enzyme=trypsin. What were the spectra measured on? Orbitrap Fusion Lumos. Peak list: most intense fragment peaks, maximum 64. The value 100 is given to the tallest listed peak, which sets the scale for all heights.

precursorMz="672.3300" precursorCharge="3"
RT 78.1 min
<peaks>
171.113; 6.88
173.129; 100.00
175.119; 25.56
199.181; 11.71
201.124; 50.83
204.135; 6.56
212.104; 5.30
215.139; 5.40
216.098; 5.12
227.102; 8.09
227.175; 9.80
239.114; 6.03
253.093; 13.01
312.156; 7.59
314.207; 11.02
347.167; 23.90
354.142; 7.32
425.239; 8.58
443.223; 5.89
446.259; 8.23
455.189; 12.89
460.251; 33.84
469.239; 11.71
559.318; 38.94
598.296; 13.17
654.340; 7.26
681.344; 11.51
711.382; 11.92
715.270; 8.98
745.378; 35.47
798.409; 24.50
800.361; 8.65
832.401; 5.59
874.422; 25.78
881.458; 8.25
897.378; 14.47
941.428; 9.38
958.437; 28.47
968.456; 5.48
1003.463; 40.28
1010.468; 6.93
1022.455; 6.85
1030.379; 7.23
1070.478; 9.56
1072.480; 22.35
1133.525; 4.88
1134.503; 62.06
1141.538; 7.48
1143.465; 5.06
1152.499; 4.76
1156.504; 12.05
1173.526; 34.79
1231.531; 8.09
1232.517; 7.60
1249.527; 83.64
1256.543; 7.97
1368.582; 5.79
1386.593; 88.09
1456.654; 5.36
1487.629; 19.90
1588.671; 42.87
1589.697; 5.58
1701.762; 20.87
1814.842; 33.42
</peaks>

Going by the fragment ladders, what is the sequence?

The precursor ion (m/z 672.3300, charge 3+) has a neutral mass of 2013.968 Da.

y fragments, read from the C-terminus, starting with one water and one proton (19.018):
y1 175.119: +156.101 = R
y3 347.167: +172.048 = a gap (could be D + G, in either order)
y4 460.251: +113.084 = L/I
y5 559.318: +99.067 = V
y(n) 745.378: +186.060 = a gap (could be W, or A + D, or E + G, in either order)
y(n) 874.422: +129.044 = E
y(n) 1003.463: +129.041 = E
y(n) 1134.503: +131.040 = M
y(n) 1249.527: +115.024 = D
y(n) 1386.593: +137.066 = H
y(n) 1487.629: +101.036 = T
y(n) 1588.671: +101.042 = T
y(n) 1701.762: +113.091 = L/I
y(n) 1814.842: +113.080 = L/I
Delta mass, final y ion to intact peptide (MH+): 200.13 = a gap (could be L/I + S, or T + V, in either order)

The b ladder begins at 1.007 (a proton) and is read from the N-terminus:
b2 201.124: +200.117 = a gap (could be L/I + S, or T + V, in either order)
b3 314.207: +113.083 = L/I
b(n) 881.458: +567.251 = a gap (residues unknown)
b(n) 1141.538: +260.080 = a gap (could be E + M, in either order)
b(n) 1456.654: +315.116 = a gap (could be E + W, in either order)

Combined: [gap 200.117]LLTTHDMEE[gap 186.060]VL[gap 172.048]R. These steps give only the mass of each gap. L is written for L/I.

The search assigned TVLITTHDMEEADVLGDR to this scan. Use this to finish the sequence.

200.117 Da is TV, whose residues add up to 200.116.
186.060 Da is AD, whose residues add up to 186.064.
172.048 Da is GD, whose residues add up to 172.048.
Calculated mass 2013.968 Da; observed 2013.968 Da.

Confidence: near certain
Peak annotations: {"a2": 173.129, "y12": 1386.593, "y11": 1249.527, "y10": 1134.503, "b2": 201.124, "y14": 1588.671, "y9": 1003.463, "y5": 559.318, "y7": 745.378, "y4": 460.251, "y16": 1814.842, "y8": 874.422, "y1": 175.119, "y3": 347.167, "y15": 1701.762, "y13": 1487.629, "HD internal": 253.093, "TTHD internal": 455.189, "LI-CO internal": 199.181, "b3": 314.207, "LI internal": 227.175, "b8": 881.458, "y11-H2O": 1231.531, "y11-NH3": 1232.517, "b10": 1141.538, "THD internal": 354.142, "LG internal": 171.113, "TH internal": 239.114, "y4-NH3": 443.223, "y12-H2O": 1368.582, "IT internal": 215.139, "b13": 1456.654}